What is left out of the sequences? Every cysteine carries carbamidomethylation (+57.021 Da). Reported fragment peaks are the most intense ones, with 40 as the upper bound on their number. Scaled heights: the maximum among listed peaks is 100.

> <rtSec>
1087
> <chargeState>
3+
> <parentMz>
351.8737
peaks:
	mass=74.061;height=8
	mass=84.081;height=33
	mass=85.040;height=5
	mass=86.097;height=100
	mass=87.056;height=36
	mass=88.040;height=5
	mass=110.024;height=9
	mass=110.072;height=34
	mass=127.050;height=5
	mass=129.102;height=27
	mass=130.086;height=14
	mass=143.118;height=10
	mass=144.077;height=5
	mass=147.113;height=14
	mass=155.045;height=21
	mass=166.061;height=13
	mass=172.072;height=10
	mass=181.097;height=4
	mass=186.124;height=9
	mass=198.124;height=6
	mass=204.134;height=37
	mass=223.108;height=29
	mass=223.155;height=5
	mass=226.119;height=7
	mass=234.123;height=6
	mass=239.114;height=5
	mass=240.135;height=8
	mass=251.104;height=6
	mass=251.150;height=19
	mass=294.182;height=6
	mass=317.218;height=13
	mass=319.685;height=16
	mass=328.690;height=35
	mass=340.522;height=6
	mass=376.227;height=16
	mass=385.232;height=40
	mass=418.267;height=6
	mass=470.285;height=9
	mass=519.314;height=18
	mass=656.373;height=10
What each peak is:
- y(1) +K, 147.113
- y(1)^2, 74.061
- y(2) +G, 204.134
- y(3) +I, 317.218
- y(4) +T, 418.267
- y(5) +T, 519.314
- y(6) +H, 656.373
- y(6)^2, 328.690
- y(7)^2 +I, 385.232
- y(9)^2 +GI, 470.285
- b(2) +NG, 172.072
- y(1)-18, 129.102
- y(1)-17, 130.086
- y(2)-18, 186.124
- y(6)-18^2, 319.685
- y(7)-18^2, 376.227
- b(2)-17, 155.045
- a(1), 87.056
- a(2), 144.077
- internal IH-28, 223.155
- internal HT, 239.114
- internal IH, 251.150
- immonium K-17, 84.081
- immonium L/I, 86.097
- immonium H, 110.072
Suggested sequence: NGIIHTTIGK
Chance of being right: 0.99
Lower-ranked matches: -
Calculated mass: 1052.5978 Da
Mass error: +1.4 ppm
Backbone bonds with an ion: 9 of 9
Measured neutral mass: 1052.599 Da

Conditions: Recorded for this sample: method: data-dependent acquisition. Enzyme: trypsin. Note that fragmentation was by HCD.